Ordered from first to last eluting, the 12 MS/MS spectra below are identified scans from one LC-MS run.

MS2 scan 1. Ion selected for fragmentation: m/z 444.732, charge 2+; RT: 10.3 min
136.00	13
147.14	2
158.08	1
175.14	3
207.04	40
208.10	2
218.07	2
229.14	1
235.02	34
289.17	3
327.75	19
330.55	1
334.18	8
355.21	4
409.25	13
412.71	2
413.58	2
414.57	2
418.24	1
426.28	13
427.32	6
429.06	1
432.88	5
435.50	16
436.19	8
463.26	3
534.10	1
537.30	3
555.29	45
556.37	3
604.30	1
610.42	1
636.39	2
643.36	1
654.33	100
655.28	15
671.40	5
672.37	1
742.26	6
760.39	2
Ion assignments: 147.14 [y1 +K]; 355.21 [y3 +HA]; 426.28 [y4 +A]; 555.29 [y5 +E]; 654.33 [y6 +V]; 327.75 [y6^2]; 235.02 [b2 +AY]; 334.18 [b3 +V]; 463.26 [b4 +E]; 671.40 [b6 +AH]; 742.26 [b7 +A]; 537.30 [y5-18]; 636.39 [y6-18]; 207.04 [a2]; 409.25 [y4-17 or y7^2]; 435.50 [precursor-18^2]; 136.00 [imm. Y]; 556.37 [y5 13C]; 655.28 [y6 13C]; 672.37 [b6 13C]
Possible sequences:
1. AYVEAHAK (confidence 99%)

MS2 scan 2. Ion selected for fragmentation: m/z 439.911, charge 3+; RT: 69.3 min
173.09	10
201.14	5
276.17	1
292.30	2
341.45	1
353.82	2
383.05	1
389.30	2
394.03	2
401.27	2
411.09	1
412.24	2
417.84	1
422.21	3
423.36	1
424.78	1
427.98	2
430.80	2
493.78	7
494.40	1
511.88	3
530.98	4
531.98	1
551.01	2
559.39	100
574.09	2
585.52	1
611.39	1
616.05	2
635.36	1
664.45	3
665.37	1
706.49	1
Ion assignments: 493.78 [y9^2]; 559.39 [y10^2 +M]; 201.14 [b2 +SL]; 173.09 [a2]
Possible sequences:
1. SLMNAINDIAKK (confidence 90%)

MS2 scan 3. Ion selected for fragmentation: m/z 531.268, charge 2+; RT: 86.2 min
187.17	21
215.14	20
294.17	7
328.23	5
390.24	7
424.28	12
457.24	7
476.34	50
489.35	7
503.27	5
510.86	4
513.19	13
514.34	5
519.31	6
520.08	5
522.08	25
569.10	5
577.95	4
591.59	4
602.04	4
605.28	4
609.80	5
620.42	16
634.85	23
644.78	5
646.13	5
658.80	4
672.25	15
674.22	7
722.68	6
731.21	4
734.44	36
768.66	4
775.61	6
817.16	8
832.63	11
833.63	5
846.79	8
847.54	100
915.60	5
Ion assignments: 294.17 [y2 +FK]; 457.24 [y3 +Y]; 620.42 [y4 +Y]; 734.44 [y5 +N]; 847.54 [y6 +I]; 215.14 [b2 +DV]; 328.23 [b3 +I]; 605.28 [b5 +NY]; 915.60 [b7 +YF]; 187.17 [a2]; 424.28 [b4-18 or y6^2]; 522.08 [precursor-18^2]
Possible sequences:
1. DVINYYFK (confidence 99%)

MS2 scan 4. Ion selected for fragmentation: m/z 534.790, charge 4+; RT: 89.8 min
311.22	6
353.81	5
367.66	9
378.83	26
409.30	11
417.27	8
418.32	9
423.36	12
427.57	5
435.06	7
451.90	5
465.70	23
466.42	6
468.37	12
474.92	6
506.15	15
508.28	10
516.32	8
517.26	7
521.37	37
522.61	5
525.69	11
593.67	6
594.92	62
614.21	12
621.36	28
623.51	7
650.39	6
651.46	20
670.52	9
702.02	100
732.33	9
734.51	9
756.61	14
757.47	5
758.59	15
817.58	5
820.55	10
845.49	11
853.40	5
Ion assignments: 521.37 [y10^2]; 594.92 [y11^2 +F]; 651.46 [y12^2 +I]; 702.02 [y13^2 +T]; 758.59 [y14^2 +I]; 506.15 [y14^3]; 508.28 [b4]; 621.36 [b5 +L]; 311.22 [b5^2]; 734.51 [b6 +I]; 367.66 [b6^2]; 418.32 [b7^2 +T]; 474.92 [b8^2 +I]; 423.36 [y3-17]; 817.58 [b7-18]
Possible sequences:
1. HIPC(cam)LITIFGATGDLSHRK (confidence 90%)

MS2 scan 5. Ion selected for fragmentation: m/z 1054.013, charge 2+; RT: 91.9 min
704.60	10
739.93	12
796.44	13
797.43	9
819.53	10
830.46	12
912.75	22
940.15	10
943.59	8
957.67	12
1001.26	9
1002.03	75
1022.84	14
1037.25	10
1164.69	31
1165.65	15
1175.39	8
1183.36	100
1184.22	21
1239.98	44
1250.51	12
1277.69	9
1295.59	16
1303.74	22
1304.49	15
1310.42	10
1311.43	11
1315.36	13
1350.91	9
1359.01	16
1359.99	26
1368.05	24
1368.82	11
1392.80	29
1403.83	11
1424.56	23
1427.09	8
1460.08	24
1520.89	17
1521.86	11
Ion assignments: 704.60 [y6]; 819.53 [y7 +D]; 1164.69 [y10 +TED]; 1277.69 [y11 +I]; 1392.80 [y12 +D]; 1520.89 [y13 +K]; 830.46 [b7]; 943.59 [b8 +I]; 1403.83 [b12]; 1165.65 [y10 13C]; 1521.86 [y13 13C]
Possible sequences:
1. MLNEVKDITEDDIDTSLR (confidence 90%)

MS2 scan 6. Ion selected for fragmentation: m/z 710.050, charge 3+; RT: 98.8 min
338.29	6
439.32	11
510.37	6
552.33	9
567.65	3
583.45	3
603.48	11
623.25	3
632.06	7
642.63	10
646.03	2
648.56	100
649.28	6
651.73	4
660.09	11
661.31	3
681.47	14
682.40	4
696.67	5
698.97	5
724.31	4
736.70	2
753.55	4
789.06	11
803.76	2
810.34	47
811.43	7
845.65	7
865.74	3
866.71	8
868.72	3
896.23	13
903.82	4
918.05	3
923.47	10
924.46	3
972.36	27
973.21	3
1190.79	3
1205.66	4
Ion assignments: 338.29 [y2 +YR]; 439.32 [y3 +T]; 552.33 [y4 +I]; 681.47 [y5 +E]; 923.47 [y7 +IE]; 583.45 [y9^2 +EL]; 632.06 [y10^2 +P]; 753.55 [y12^2 +KD]; 972.36 [y16^2]; 648.56 [y16^3]; 510.37 [b5]; 1205.66 [b11]; 603.48 [b11^2]; 660.09 [b12^2 +I]; 789.06 [b14^2 +EE]; 845.65 [b15^2 +I]; 896.23 [b16^2 +T]; 642.63 [y16-18^3]; 810.34 [y6 or y13^2]; 682.40 [y5 13C]; 924.46 [y7 13C]
Possible sequences:
1. ANPNIIKDPELIEEITYR (confidence 99%)

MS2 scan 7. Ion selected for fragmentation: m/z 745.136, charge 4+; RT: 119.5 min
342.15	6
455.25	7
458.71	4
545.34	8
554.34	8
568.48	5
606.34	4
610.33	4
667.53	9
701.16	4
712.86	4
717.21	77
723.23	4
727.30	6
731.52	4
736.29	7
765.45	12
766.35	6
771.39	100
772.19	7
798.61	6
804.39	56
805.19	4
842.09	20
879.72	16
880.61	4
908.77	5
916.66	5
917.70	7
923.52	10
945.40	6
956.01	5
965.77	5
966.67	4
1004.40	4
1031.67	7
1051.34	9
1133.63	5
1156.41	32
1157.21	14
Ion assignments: 731.52 [y6]; 723.23 [y13^2]; 1051.34 [y19^2]; 1156.41 [y21^2 +PL]; 771.39 [y21^3]; 804.39 [y22^3 +V]; 842.09 [y23^3 +L]; 879.72 [y24^3 +L]; 923.52 [y25^3 +M]; 342.15 [b3 +IPM]; 455.25 [b4 +L]; 568.48 [b5 +L]; 667.53 [b6 +V]
Possible sequences:
1. IPMLLVPLGLDQSRGDQIDNANHFADK (confidence 99%)

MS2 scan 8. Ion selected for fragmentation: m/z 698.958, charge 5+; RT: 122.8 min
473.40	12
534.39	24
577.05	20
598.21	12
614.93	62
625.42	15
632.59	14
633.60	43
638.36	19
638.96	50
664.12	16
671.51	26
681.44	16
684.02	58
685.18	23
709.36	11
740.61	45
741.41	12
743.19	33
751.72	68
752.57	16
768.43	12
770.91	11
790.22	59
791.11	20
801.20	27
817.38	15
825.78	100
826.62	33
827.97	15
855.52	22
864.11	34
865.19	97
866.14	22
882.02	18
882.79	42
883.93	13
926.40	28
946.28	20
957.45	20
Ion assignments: 633.60 [y11^2]; 684.02 [y12^2 +T]; 740.61 [y13^2 +L]; 790.22 [y14^2 +V]; 825.78 [y15^2 +A]; 882.02 [y16^2 +I]; 946.28 [y17^2 +Q]; 751.72 [b13^2]; 801.20 [b14^2 +V]; 865.19 [b15^2 +Q]; 614.93 [b16^3 +I]; 957.45 [b17^2 +A]; 638.36 [b11^2 or b17^3]
Possible sequences:
1. EYRVHETDTGSPEVQIAVLTAEINAVNEHLR (confidence 90%)

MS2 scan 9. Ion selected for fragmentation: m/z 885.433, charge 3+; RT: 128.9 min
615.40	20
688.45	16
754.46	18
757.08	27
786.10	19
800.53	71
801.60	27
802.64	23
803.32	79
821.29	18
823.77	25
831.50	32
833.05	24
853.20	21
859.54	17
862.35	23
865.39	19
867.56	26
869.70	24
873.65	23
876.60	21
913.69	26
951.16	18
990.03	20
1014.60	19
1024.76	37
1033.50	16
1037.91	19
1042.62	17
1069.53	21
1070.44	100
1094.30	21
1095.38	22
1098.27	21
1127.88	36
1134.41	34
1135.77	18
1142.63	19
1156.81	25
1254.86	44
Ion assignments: 615.40 [y5]; 800.53 [y7 +GQ]; 913.69 [y8 +L]; 1042.62 [y9 +E]; 1156.81 [y10 +N]; 757.08 [y13^2 +QDL]; 821.29 [y14^2 +Q]; 951.16 [y16^2 +EM]; 1024.76 [y17^2 +F]; 754.46 [b6]; 1014.60 [b8 +EM]; 1142.63 [b9 +Q]; 1134.41 [b19^2]; 1254.86 [b21^2 +QL]; 865.39 [b7-18]; 801.60 [y7 13C]
Possible sequences:
1. VYNTEFEMQQDLNELGQNLQLK (confidence 90%)

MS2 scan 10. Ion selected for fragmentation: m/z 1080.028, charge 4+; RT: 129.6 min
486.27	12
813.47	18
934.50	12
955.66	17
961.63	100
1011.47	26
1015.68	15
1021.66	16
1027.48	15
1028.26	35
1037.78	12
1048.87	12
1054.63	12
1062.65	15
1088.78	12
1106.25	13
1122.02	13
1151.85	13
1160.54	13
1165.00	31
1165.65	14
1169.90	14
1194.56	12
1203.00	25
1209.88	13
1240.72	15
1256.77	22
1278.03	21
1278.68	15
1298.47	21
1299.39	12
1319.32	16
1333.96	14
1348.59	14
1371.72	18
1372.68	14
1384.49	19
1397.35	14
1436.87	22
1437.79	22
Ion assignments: 486.27 [y4]; 955.66 [y8]; 1054.63 [y9 +V]; 1169.90 [y10 +D]; 1256.77 [y11 +S]; 1371.72 [y12 +D]; 961.63 [y26^3]; 1194.56 [y32^3]; 1436.87 [b12]; 1240.72 [b22^2]; 1298.47 [b23^2 +D]; 1088.78 [b29^3]; 1165.00 [b31^3 +VE]; 1062.65 [b9-17]; 1151.85 [y31^3 or y10-18]; 1372.68 [y12 13C]; 1437.79 [b12 13C]
Possible sequences:
1. IYSEEDKTLEIDVRDEGEVTASDITHDSDVEILNPELK (confidence 90%)

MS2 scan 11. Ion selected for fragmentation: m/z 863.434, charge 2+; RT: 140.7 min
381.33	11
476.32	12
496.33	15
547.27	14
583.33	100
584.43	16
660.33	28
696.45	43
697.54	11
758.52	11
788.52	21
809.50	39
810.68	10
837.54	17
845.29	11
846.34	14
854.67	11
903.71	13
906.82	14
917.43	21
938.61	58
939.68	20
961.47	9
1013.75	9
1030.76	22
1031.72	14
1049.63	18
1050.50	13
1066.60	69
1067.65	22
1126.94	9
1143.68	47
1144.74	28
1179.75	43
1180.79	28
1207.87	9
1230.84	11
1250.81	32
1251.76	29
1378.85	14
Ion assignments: 381.33 [y3 +SFK]; 496.33 [y4 +D]; 583.33 [y5 +S]; 696.45 [y6 +I]; 809.50 [y7 +L]; 938.61 [y8 +E]; 1066.60 [y9 +Q]; 1179.75 [y10 +L]; 1250.81 [y11 +A]; 1378.85 [y12 +Q]; 476.32 [b4]; 547.27 [b5 +A]; 660.33 [b6 +L]; 788.52 [b7 +Q]; 917.43 [b8 +E]; 1143.68 [b10 +LI]; 1230.84 [b11 +S]; 1049.63 [y9-17]; 854.67 [precursor-18^2]; 584.43 [y5 13C]; 697.54 [y6 13C]; 810.68 [y7 13C]; 939.68 [y8 13C]; 1050.50 [y9-17 13C]; 1067.65 [y9 13C]; 1144.74 [b10 13C]; 1180.79 [y10 13C]; 1251.76 [y11 13C]
Possible sequences:
1. FAEQALQELISDSFK (confidence 90%)

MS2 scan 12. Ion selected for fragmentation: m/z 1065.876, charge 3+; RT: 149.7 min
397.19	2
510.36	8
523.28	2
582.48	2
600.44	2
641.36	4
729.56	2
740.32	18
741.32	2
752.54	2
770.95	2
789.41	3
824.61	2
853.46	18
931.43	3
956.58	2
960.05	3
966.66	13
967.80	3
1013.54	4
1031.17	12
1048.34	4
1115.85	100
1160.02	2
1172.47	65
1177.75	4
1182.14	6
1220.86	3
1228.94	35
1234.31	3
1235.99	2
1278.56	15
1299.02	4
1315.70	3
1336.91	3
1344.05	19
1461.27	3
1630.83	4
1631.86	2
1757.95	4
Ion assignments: 600.44 [y5]; 729.56 [y6 +E]; 1115.85 [y19^2]; 1172.47 [y20^2 +L]; 1228.94 [y21^2 +L]; 1278.56 [y22^2 +V]; 1344.05 [y23^2 +M]; 397.19 [b4]; 510.36 [b5 +I]; 641.36 [b6 +M]; 740.32 [b7 +V]; 853.46 [b8 +L]; 966.66 [b9 +L]; 1177.75 [b21^2]; 1234.31 [b22^2 +I]; 582.48 [y5-18]; 1630.83 [y14-17]; 1757.95 [y15-18]; 741.32 [b7 13C]; 967.80 [b9 13C]; 1631.86 [y14-17 13C]
Possible sequences:
1. (pyro)-QADVIMVLLPDEIQGDVYKNEIEPNLEK (confidence 90%)

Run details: The sample originates from Staphylococcus aureus subsp. aureus str. Newman. Conditions of this sample: strain: Newman; material: cells; medium: chemically defined medium without methionine; treatment: methionine addition after methionine deprivation; dose: 10 mM methionine; time: 240 min after methionine addition; method: Orbitrap Elite, label-free. The proteins underwent trypsin digestion. MS2 fragmentation method: CID. Low-resolution MS/MS; allow 0.5 m/z on fragment masses.